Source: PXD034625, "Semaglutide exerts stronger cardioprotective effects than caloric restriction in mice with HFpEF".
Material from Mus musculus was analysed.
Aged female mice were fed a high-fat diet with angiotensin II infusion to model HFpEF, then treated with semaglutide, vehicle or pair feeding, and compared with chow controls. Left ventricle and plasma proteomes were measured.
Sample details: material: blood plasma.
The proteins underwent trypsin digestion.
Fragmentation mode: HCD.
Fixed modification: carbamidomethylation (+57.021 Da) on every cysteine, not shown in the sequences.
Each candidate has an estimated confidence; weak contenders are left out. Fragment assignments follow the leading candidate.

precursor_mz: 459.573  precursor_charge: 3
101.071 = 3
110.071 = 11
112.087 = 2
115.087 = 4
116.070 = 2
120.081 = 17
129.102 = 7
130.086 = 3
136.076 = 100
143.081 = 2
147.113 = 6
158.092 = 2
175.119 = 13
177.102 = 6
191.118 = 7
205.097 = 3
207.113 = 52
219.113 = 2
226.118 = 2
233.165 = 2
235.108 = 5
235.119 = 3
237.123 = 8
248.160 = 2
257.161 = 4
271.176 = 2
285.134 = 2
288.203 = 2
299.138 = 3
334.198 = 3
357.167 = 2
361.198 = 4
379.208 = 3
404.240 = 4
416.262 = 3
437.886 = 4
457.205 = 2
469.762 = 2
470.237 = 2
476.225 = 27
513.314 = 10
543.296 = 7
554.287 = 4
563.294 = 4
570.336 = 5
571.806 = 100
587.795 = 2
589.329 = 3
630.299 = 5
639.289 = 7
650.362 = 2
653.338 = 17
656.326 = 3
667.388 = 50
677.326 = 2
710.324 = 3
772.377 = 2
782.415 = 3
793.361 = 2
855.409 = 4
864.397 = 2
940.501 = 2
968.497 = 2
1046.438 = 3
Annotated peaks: y1 at 175.12 | y2 at 288.20 | y3 at 416.26 | y4 at 513.31 | y4^2+ at 257.16 | y5 at 570.34 | y6 at 667.39 | y6^2+ at 334.20 | y7 at 782.42 | y8^2+ at 469.76 | y9^2+ at 543.30 | y10^2+ at 571.81 | y11^2+ at 653.34 | b2 at 235.11 | b6 at 710.32 | b8 at 864.40 | y1-NH3 at 158.09 | y2-NH3 at 271.18 | y6-NH3 at 650.36 | y10-NH3^2+ at 563.29 | a2 at 207.11 | int. GF-CO at 177.10 | int. GF at 205.10 | int. PQ at 226.12 | int. GFR at 361.20 | int. GFRD at 476.23 | immonium Q at 101.07 | immonium R-NH3 at 112.09 | immonium F at 120.08 | immonium Y at 136.08
Potential peptides:
1. AYGFRDPGPQLR | 99%
PTMs: none
Elemental formula: C62H93N19O17
Calculated monoisotopic mass: 1375.6997 Da
Matched intensity: 79%
Backbone bonds with an ion: 11 of 11
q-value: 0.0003
Observed mass: 1375.697 Da